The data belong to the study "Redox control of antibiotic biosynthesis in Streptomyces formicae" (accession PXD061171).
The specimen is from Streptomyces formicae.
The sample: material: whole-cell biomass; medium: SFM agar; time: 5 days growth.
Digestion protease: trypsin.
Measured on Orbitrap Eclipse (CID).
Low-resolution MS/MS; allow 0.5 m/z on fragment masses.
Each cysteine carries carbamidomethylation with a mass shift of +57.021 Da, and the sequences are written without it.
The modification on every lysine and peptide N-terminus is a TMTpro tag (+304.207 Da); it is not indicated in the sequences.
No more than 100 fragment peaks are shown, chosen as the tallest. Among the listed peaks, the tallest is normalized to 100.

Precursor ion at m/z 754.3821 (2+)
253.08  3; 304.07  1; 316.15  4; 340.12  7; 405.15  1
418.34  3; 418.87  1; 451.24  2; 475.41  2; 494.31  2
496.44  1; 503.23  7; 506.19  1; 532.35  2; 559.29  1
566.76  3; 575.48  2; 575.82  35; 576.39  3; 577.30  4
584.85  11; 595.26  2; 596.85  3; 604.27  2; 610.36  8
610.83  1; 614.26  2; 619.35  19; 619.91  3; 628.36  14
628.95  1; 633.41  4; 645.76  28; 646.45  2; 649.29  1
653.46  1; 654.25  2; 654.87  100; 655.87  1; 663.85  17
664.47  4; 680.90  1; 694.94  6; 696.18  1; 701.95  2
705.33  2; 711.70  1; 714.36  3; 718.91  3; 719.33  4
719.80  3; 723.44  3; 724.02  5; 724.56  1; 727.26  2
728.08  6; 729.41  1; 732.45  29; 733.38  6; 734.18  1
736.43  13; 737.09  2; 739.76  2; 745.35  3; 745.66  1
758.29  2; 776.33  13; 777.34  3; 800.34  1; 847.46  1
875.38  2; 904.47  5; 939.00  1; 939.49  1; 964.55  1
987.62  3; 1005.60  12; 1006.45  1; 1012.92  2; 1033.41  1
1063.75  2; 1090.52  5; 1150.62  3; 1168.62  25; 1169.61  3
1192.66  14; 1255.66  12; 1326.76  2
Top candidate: LGGTVDGTYSAY (near certain, 99%)
Modifications: only the fixed ones
Formula: C61[13C]7H103N13[15N]2O23
Theoretical neutral mass: 1506.7527 Da
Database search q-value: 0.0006
Peptide ends: one end was not made by the enzyme
Fragment assignments:
y2+	253.08
y3+	340.12
b1+	418.34
y4+	503.23
y5+	604.27
b4+	633.41
b5-H2O+	714.36
b5+	732.45
b5+ 13C	733.38
prec-H2O++	745.35
y7-H2O+	758.29
y7+	776.33
y7+ 13C	777.34
y8+	875.38
b7+	904.47
b8-H2O+	987.62
b8+	1005.60
b8+ 13C	1006.45
y11+	1090.52
b9-H2O+	1150.62
b9+	1168.62
b9+ 13C	1169.61
b10+	1255.66
b11+	1326.76